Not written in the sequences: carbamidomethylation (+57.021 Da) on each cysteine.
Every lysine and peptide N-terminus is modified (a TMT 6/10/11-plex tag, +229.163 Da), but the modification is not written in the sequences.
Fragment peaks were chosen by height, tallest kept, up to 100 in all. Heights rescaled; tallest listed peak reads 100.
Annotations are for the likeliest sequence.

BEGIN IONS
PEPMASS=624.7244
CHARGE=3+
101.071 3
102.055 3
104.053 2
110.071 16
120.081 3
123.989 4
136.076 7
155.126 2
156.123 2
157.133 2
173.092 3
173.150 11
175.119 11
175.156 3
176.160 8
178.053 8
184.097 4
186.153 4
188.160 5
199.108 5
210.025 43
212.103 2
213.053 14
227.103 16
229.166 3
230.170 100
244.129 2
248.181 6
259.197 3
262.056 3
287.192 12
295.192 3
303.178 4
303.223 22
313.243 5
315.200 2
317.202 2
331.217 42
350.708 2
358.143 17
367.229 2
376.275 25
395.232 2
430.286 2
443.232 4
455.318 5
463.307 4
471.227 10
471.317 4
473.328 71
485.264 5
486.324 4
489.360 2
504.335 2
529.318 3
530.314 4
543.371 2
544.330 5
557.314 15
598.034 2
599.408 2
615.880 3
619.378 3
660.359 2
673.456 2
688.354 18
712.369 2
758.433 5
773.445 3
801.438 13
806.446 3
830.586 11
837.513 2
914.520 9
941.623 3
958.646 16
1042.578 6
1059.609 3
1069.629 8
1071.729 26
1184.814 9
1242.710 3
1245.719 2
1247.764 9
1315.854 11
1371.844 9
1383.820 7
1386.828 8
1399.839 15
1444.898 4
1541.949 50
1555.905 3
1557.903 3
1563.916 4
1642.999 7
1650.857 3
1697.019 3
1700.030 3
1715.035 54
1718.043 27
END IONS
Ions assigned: y1 +K (376.275), y2 +P (473.328), y3 +K (830.586), y4 +Q (958.646), y5 +I (1071.729), y6 +I (1184.814), y7 +M (1315.854), y8 +E (1444.898), y9 +P (1541.949), b1 +T (331.217), b3 +PE (557.314), b4 +M (688.354), b5 +I (801.438), b6 +I (914.520), b7 +Q (1042.578), b8 +K (1399.839), y2-H2O (455.318), y4-NH3 (941.623), y4-NH3++ (471.317), a1 (303.223), a3 (529.318), a4 (660.359), a5 (773.445), a8 (1371.844), internal PEM (358.143), internal PEMI (471.227), internal IQK (599.408), internal PEMIIQ (712.369), immonium Q (101.071), immonium E (102.055), immonium M (104.053), tag ion (230.170)
Best hit: TPEMIIQKPK
P(correct): 99%
Mods: only the fixed ones; Molecular formula: C77[13C]12H153N16[15N]3O21S; Monoisotopic mass: 1871.1523 Da; Precursor mass error: -0.5 ppm; Share of listed intensity explained: 56%; Bond coverage: 9 of 9; Source protein: Neuroblast differentiation-associated protein AHNAK (AHNAK, Q09666); Organism: Homo sapiens

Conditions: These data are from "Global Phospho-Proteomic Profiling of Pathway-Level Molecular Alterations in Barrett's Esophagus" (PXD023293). Source species: Homo sapiens. Conditions of this sample: material: esophageal biopsy; multiplexed: Barrett's esophagus, paired adjacent normal and non-Barrett's control biopsies. Proteins were subjected to digestion with trypsin. The experiment used Q Exactive HF-X as its mass spectrometer. Fragment m/z values are singly charged equivalents where a charge could be assigned, and as recorded otherwise.